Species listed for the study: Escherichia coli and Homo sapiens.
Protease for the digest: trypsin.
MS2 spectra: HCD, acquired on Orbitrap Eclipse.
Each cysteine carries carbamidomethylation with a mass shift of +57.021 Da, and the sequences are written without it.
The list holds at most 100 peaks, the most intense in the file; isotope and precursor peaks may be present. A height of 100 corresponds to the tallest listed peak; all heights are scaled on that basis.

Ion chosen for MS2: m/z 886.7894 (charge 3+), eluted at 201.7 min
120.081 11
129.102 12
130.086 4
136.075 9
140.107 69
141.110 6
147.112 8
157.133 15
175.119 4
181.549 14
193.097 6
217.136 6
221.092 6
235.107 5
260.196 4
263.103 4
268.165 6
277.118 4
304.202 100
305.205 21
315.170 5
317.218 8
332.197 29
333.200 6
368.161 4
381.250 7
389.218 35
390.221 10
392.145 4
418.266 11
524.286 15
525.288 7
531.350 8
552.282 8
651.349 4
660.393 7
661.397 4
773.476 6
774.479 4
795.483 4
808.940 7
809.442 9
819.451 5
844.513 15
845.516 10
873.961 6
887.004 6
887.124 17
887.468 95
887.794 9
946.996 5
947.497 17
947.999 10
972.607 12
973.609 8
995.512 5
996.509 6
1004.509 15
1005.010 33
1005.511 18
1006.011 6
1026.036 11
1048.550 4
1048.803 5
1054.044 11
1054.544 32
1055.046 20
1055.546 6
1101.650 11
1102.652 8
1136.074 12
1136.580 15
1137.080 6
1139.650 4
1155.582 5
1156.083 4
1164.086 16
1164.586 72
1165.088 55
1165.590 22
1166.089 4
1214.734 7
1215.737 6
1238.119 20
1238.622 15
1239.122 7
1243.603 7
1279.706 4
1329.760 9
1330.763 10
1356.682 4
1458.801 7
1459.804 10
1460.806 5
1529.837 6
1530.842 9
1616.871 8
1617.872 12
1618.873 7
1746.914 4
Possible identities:
- K(+56.03)FGYVDFESAEDLEKALELTGLK - probable, 90%
Formula: C122H188N26O40 | Monoisotopic mass: 2657.3476 Da | Precursor error: -0.5 ppm | Backbone bonds with an ion: 20 of 22 | Measured neutral mass: 2657.346 Da
Assigned peaks: 304.202 is a2, 389.218 is b3, 1005.010 is y18++ isotope, 332.197 is b2, 305.205 is a2 isotope, 1005.511 is y18++ 2nd isotope, 1164.086 is y21++, 844.513 is y8, 157.133 is a1, 524.286 is a4, 1004.509 is y18++, 1617.872 is y15 isotope, 129.102 is y1-H2O, 972.607 is y9, 1054.044 is y19++, 418.266 is y4, 1101.650 is y10, 120.081 is imm(F), 1459.804 is y13 isotope, 1330.763 is y12 isotope, 390.221 is b3 isotope, 845.516 is y8 isotope, 136.075 is imm(Y), 1530.842 is y14 isotope, 809.442 is y15++ isotope, 1329.760 is y12, 531.350 is y5, 147.112 is y1, 1616.871 is y15, 317.218 is y3, 1102.652 is y10 isotope, 552.282 is b4, 973.609 is y9 isotope, 1458.801 is y13, 808.940 is y15++, 525.288 is a4 isotope, 660.393 is y6, 1214.734 is y11, 1618.873 is y15 2nd isotope, 193.097 is int(GY-CO), 221.092 is int(GY), 773.476 is y7, 1215.737 is y11 isotope, 333.200 is b2 isotope, 1006.011 is y18++ 3rd isotope, 1529.837 is y14, 946.996 is y17++, 1460.806 is y13 2nd isotope, 1155.582 is y21-NH3++, 235.107 is int(DF-CO), 995.512 is y18-H2O++, 315.170 is b2-NH3, 260.196 is y2, 1156.083 is y21-NH3++ isotope, 774.479 is y7 isotope, 130.086 is y1-NH3, 392.145 is int(DFE), 368.161 is int(FGY), 277.118 is int(FE), 661.397 is y6 isotope, 651.349 is b5, 263.103 is int(DF)